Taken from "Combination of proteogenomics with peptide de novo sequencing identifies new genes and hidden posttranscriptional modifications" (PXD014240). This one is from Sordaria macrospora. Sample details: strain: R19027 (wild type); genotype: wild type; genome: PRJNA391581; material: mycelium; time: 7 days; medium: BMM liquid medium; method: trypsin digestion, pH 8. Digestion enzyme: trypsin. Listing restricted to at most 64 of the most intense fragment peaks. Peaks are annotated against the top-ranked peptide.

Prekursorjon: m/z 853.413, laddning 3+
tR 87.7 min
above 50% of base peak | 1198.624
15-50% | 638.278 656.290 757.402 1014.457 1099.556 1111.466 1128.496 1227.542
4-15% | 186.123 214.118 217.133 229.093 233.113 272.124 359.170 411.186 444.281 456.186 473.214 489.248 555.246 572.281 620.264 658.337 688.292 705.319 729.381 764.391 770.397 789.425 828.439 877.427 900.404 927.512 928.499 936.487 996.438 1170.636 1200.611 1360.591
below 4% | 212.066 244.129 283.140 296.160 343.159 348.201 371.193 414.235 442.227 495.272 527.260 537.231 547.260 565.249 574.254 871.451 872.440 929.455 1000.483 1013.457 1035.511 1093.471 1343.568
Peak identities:
233.113: y2 +VD
705.319: y6
1360.591: y13
272.124: b3 +GDV
371.193: b4 +V
442.227: b5 +A
789.425: b8 +PLH
936.487: b9 +F
1099.556: b10 +Y
1198.624: b11 +V
688.292: y6-NH3
1343.568: y13-NH3
244.129: a3
414.235: a5
1170.636: a11
296.160: internal PPT
343.159: internal GSTP
348.201: internal PLH
359.170: internal PFN
411.186: internal PPTD
473.214: internal PFNN
495.272: internal PLHF
572.281: internal PFNNV
658.337: internal PLHFY
757.402: internal PLHFYV
Ranking:
1. GDVVAPLHFYVPPTDGSTPFNNVD 90%
Modified residues: none
Monoisotopic mass: 2557.2125 Da
Share of listed intensity explained: 53%
Bonds covered: 9 of 23
Source protein: 7alpha-cephem-methoxylase P8 chain (SMACR_02342, A0A8S8ZXA4)
Residues: 19-42
Observed mass: 2557.217 Da